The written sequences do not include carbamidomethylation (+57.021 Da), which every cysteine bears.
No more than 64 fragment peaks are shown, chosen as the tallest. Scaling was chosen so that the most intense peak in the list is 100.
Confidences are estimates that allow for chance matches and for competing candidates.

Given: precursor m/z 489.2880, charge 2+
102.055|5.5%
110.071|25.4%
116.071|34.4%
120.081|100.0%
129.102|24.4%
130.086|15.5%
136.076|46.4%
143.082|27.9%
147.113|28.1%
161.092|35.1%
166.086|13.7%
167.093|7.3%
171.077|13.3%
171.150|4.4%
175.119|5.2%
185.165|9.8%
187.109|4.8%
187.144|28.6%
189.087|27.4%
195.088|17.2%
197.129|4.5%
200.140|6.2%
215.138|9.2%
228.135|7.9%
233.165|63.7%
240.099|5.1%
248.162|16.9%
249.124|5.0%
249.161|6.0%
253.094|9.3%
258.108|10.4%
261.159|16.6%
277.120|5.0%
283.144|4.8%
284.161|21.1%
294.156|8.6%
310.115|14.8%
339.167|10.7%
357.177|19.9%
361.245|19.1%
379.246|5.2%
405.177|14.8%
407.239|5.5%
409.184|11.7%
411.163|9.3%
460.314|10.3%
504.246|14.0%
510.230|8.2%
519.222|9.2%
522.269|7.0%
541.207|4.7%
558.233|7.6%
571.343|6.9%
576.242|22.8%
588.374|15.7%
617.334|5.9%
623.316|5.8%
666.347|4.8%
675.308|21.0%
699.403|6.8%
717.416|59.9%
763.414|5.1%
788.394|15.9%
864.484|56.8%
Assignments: imm(E) (102.055), imm(F) (120.081), y1-H2O (129.102), y1-NH3 (130.086), y1 (147.113), a2 (233.165), y2 (248.162), b2 (261.159), int. EQV-H2O (339.167), int. EQV (357.177), y3 (361.245), int. FEQ (405.177), y4 (460.314), int. FEQV (504.246), y5-NH3 (571.343), y5 (588.374), b5 (617.334), y6-H2O (699.403), y6 (717.416), y7 (864.484)
Possible sequences:
#1 IFEQVITK (0.99)
Mods: none
Precursor error: +2.2 ppm
Explained intensity: 48%
Backbone bonds with an ion: 7 of 7
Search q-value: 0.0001
Observed mass: 976.561 Da
Stretches of unproven order: none

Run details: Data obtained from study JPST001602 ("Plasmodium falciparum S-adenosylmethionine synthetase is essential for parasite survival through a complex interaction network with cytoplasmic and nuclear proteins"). Recorded for this sample: organism: Plasmodium falciparum; strain: NF54; extract: streptavidin pull-down of biotinylated proteins; method: nanoLC-MS/MS Orbitrap Exploris 480 DDA positive mode. Proteins were proteolysed with trypsin. Dissociation method: HCD.